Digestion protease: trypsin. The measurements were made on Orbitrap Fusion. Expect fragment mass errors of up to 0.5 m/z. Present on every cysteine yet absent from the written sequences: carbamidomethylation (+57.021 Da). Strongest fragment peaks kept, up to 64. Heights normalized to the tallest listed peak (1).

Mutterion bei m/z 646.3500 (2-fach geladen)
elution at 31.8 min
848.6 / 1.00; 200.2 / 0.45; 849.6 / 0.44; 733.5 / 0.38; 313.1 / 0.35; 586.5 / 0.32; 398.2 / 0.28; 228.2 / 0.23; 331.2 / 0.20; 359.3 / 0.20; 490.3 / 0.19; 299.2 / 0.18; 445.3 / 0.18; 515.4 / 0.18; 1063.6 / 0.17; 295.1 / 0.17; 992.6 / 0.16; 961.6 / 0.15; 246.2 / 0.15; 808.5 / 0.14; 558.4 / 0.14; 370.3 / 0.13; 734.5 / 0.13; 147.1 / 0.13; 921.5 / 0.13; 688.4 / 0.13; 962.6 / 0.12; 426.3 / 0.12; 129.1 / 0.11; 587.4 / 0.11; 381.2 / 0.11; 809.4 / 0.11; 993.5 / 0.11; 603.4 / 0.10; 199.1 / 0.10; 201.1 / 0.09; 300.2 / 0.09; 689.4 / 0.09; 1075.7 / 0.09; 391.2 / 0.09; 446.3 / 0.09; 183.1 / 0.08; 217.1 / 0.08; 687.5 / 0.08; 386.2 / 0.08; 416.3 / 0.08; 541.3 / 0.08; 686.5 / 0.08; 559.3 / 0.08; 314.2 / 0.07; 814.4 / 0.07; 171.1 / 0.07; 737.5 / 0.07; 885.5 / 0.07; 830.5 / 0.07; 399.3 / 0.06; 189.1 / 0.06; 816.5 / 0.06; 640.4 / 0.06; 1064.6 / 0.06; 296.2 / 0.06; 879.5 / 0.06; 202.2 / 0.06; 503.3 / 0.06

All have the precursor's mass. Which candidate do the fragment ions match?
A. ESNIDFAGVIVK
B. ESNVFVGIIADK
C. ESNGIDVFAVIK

Answer: A

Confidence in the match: almost certain, 99%
Annotated peaks:
  848.6 y8
  849.6 y8 M+1
  733.5 y7
  313.1 b3-H2O
  586.5 y6
  228.2 y2-H2O
  331.2 b3
  359.3 y3
  515.4 y5
  961.6 y9
  246.2 y2
  734.5 y7 M+1
  147.1 y1
  688.4 b6-H2O
  962.6 y9 M+1
  426.3 b4-H2O
  129.1 y1-H2O
  587.4 y6 M+1
  199.1 b2-H2O
  1075.7 y10
  217.1 b2
  416.3 a4
  541.3 b5-H2O
  559.3 b5
  830.5 y8-H2O
  189.1 a2
  816.5 b8-H2O